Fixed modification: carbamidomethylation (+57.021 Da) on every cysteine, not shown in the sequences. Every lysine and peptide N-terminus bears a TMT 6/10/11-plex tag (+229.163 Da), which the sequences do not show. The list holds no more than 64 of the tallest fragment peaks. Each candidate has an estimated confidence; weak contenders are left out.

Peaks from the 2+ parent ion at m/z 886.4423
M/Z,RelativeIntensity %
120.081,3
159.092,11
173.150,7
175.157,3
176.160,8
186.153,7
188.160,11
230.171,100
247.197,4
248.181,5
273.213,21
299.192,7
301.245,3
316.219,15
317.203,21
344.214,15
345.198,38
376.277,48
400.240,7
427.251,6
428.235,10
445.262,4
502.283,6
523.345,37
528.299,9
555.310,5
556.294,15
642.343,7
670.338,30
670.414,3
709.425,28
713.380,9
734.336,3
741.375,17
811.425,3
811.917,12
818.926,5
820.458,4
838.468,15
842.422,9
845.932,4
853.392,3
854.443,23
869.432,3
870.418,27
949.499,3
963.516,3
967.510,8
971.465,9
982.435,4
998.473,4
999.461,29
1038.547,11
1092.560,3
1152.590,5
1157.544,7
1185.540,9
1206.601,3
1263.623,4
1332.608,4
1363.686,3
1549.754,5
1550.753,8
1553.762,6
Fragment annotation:
y1	376.28
y2	523.35
y3	709.43
y4	838.47
y5	967.51
y6	1038.55
y7	1152.59
b1	345.20
b4	734.34
y4-H2O	820.46
y5-H2O	949.50
y8-NH3	1263.62
y9-CH4SO	1363.69
b2-CH4SO	428.24
b3-CH4SO	556.29
b4-CH4SO	670.34
b5-CH4SO	741.38
b6-CH4SO	870.42
b7-CH4SO	999.46
b8-CH4SO	1185.54
b9-CH4SO	1332.61
a1	317.20
precursor-CH4SO++	854.44
imm. F	120.08
imm. W	159.09
tag ion	230.17
Peptide call: N(deam)M(ox)QNAEEWFK
Assignment confidence: 90%
Other possibilities: NM(ox)Q(deam)NAEEWFK, 5%
Calculated mass: 1770.8653 Da | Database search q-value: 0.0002 | Protein: Neurofilament light polypeptide (Nefl, P08551) | Position in protein: 273-282 | Protein's organism: Mus musculus | Precursor neutral mass: 1770.870 Da | Order not fixed by the main ion series: M2-Q3

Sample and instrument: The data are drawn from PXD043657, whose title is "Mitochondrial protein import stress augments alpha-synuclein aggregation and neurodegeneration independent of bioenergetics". The sample material stems from Mus musculus. Recorded for this sample: material: spinal cord, Triton X-100 insoluble fraction; extract: 0.5% Triton X-100 insoluble fraction. The digest was prepared with trypsin. Spectra from Orbitrap Fusion Lumos.